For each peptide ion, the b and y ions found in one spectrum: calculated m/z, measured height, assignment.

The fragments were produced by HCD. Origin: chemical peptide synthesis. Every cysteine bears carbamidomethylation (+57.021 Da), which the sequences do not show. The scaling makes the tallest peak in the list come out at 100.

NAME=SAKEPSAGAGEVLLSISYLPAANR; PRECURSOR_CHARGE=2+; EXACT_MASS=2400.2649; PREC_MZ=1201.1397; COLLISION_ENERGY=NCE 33
#peak_mz  Height  annotation
175.1190  21  y1
287.1714  16  b3
416.2140  93  b4
513.2667  7  b5
528.2889  100  y5
641.3729  18  y6
799.3945  9  b9
804.4363  13  y7
891.4683  53  y8
985.4585  8  b11
993.5364  34  y20(2+)
1004.5524  23  y9
1084.5270  11  b12
1091.5844  62  y10
1122.1051  11  y22(2+)
1197.6110  10  b13
1204.6685  41  y11
1317.7526  54  y12
1416.8209  29  y13
1510.8112  8  b16
1602.8850  39  y15
1673.9221  9  y16
1730.9436  40  y17
1986.0654  44  y20
END

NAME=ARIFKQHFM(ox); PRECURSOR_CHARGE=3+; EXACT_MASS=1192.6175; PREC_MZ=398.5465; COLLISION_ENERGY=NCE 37
#peak_mz  Height  annotation
166.0532  75  y1
228.1455  100  b2
313.1216  31  y2
341.2296  50  b3
441.2589  43  b7(2+)
450.1806  13  y3
488.2980  29  b4
616.3929  24  b5
744.4515  16  b6
END

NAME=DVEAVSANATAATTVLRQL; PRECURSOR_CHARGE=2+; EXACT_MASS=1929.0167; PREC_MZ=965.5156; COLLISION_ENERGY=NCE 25
#peak_mz  Height  annotation
132.1019  1  y1
215.1026  13  b2
260.1605  11  y2
344.1452  28  b3
415.1823  100  b4
416.2616  33  y3
514.2507  51  b5
529.3456  37  y4
601.2828  15  b6
628.4141  16  y5
672.3199  8  b7
729.4617  19  y6
786.3629  9  b8
793.9467  5  y16(2+)
830.5094  29  y7
835.9390  2  b17(2+)
857.4000  29  b9
899.9683  11  b18(2+)
901.5466  36  y8
958.4476  7  b10
972.5837  31  y9
1029.4847  5  b11
1073.6313  39  y10
1100.5219  7  b12
1144.6685  25  y11
1201.5696  7  b13
1258.7114  35  y12
1302.6172  2  b14
1329.7485  18  y13
1416.7805  42  y14
1515.8489  4  y15
END

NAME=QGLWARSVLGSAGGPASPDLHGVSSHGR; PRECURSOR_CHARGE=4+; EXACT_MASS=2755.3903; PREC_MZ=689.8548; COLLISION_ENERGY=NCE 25
#peak_mz  Height  annotation
175.1190  11  y1
186.0873  8  b2
299.1714  16  b3
472.9041  30  y14(3+)
475.2518  11  y9(2+)
491.9113  13  y15(3+)
534.8011  10  b10(2+)
543.2634  14  y5
578.3171  11  b11(2+)
581.2916  31  y11(2+)
620.3100  6  y20(3+)
624.8076  30  y12(2+)
642.3318  8  y6
642.3464  8  b13(2+)
653.3328  8  y21(3+)
660.3262  20  y13(2+)
670.8571  5  b14(2+)
682.3435  6  y22(3+)
699.3533  19  y7
708.8525  63  y14(2+)
737.3633  43  y15(2+)
758.0562  15  y24(3+)
765.8740  100  y16(2+)
801.3926  26  y17(2+)
820.0826  31  y25(3+)
836.4122  10  y8
844.9086  15  y18(2+)
857.7773  11  y26(3+)
873.4193  31  y19(2+)
898.4894  14  b8
904.4579  9  b19(2+)
929.9614  8  y20(2+)
949.4962  16  y9
1011.5734  8  b9
1155.6270  6  b11
1161.5759  17  y11
1340.7069  5  b14
END

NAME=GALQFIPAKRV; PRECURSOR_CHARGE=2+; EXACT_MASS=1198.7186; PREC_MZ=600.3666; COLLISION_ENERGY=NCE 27
#peak_mz  Height  annotation
129.0659  1  b2
242.1499  35  b3
274.1874  5  y2
285.6897  2  y5(2+)
370.2085  13  b4
402.2823  1  y3
415.7660  2  y7(2+)
473.3195  2  y4
479.7953  22  y8(2+)
517.2769  20  b5
536.3373  29  y9(2+)
541.8271  4  b10(2+)
570.3722  100  y5
571.8558  4  y10(2+)
630.3610  10  b6
683.4563  26  y6
727.4138  1  b7
798.4509  1  b8
830.5247  34  y7
958.5833  12  y8
1071.6674  1  y9
END

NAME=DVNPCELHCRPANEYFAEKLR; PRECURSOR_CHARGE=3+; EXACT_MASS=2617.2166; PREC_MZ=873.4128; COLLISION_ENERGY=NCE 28
#peak_mz  Height  annotation
175.1190  11  y1
215.1026  24  b2
288.2030  2  y2
329.1456  15  b3
416.2980  3  y3
641.2768  2  b10(2+)
669.3461  4  y11(2+)
747.3966  6  y12(2+)
827.4119  25  y13(2+)
895.9414  37  y14(2+)
926.5094  3  y7
928.3962  3  b15(2+)
952.4834  17  y15(2+)
1017.0047  21  y16(2+)
1097.0200  14  y17(2+)
1145.5464  100  y18(2+)
1202.5679  16  y19(2+)
END

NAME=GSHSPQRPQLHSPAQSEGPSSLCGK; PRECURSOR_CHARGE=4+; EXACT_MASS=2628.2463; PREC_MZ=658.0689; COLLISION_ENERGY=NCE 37
#peak_mz  Height  annotation
145.0608  1  b2
147.1128  11  y1
204.1343  29  y2
282.1197  40  b3
364.1649  86  y3
369.1517  40  b4
374.6866  36  y7(2+)
375.6857  10  b7(2+)
403.1973  7  y8(2+)
409.2110  9  b11(3+)
424.2121  4  b8(2+)
438.2217  19  b12(3+)
470.5726  9  b13(3+)
477.2490  31  y4
488.2414  21  b9(2+)
494.2516  25  b14(3+)
536.9379  9  b15(3+)
544.7834  17  b10(2+)
564.2810  43  y5
594.2631  3  b6
613.3129  42  b11(2+)
651.3130  58  y6
656.8289  70  b12(2+)
659.3088  2  y13(2+)
660.3208  4  b19(3+)
705.3553  15  b13(2+)
740.8738  47  b14(2+)
748.3658  62  y7
750.3641  20  b7
771.3543  3  y15(2+)
804.9031  18  b15(2+)
805.3873  100  y8
848.4191  3  b16(2+)
912.9404  3  b17(2+)
934.4299  17  y9
941.4512  5  b18(2+)
975.4755  5  b9
1021.4619  32  y10
1088.5596  17  b10
1149.5205  3  y11
1225.6185  11  b11
1312.6505  7  b12
END

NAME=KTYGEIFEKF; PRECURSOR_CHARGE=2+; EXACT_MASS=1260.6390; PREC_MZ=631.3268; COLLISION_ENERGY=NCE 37
#peak_mz  Height  annotation
166.0863  25  y1
230.1499  19  b2
294.1812  100  y2
393.2133  5  b3
435.2238  15  y7(2+)
450.2347  3  b4
570.2922  25  y4
579.2773  28  b5
683.3763  8  y5
692.3614  31  b6
812.4189  4  y6
839.4298  14  b7
869.4404  8  y7
968.4724  11  b8
1032.5037  10  y8
1096.5674  1  b9
1133.5514  9  y9
END